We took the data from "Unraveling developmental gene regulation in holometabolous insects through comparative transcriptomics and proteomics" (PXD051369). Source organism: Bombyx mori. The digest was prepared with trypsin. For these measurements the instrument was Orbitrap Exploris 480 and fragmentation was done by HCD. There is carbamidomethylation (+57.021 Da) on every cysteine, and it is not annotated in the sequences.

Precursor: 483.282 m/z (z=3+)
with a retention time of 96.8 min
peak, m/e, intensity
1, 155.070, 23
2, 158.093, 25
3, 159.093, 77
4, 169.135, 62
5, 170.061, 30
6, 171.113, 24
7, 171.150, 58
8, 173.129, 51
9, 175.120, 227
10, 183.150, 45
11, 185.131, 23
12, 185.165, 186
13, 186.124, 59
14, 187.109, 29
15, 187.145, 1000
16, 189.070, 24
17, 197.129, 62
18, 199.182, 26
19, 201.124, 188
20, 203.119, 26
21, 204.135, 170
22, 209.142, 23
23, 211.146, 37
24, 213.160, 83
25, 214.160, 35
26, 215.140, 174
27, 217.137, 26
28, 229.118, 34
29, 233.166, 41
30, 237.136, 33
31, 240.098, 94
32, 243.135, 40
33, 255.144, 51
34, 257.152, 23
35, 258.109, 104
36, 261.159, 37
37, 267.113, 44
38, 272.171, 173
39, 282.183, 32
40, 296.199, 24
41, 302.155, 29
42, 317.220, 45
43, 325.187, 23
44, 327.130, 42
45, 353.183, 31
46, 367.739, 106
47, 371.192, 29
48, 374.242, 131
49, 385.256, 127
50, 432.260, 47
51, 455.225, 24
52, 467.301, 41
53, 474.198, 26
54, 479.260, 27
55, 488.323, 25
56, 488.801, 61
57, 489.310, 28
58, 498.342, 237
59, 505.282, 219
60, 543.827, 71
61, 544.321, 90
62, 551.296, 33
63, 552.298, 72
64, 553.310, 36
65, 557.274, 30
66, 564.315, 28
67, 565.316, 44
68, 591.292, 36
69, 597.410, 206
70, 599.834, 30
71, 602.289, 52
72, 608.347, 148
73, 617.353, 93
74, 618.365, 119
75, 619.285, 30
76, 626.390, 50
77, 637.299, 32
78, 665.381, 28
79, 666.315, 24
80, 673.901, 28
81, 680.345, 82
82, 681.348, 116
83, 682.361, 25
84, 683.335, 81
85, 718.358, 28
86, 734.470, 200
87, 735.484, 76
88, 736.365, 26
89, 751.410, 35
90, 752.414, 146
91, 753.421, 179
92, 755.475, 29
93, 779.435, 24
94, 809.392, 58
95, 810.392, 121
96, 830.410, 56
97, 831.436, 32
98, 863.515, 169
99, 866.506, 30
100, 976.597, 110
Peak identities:
y1 175.120
y2 272.171
y3 385.256
y4 498.342
y5 597.410
y6 734.470
y6²⁺ 367.739
y7 863.515
y7²⁺ 432.260
y8 976.597
y8²⁺ 488.801
y10²⁺ 617.353
y11²⁺ 673.901
b2 215.140
y1-NH3 158.093
y2-NH3 255.144
y9-H2O²⁺ 543.827
y9-NH3²⁺ 544.321
y10-H2O²⁺ 608.347
y11-NH3²⁺ 665.381
b2-H2O 197.129
a2 187.145
int(LP-CO) 183.150
int(VL-CO) 185.165
int(HV-CO) 209.142
int(LP) 211.146
int(VL) 213.160
int(HV) 237.136
int(EQ-H2O) 240.098
int(LE) 243.135
int(EQ) 258.109
int(LEQ-H2O) 353.183
int(LEQ) 371.192
int(LEHV) 479.260
Sequences that fit:
1. TLEQLEHVLLPR, confident, 99%
Monoisotopic mass: 1446.8195 Da; Intensity explained: 54%; Cleavages seen: 10 of 11; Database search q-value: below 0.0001; Source protein: Exocyst complex component (A0A8R1WL34); Protein positions: 144-155; Organism: Bombyx mori; Stretches of unproven order: E3-Q4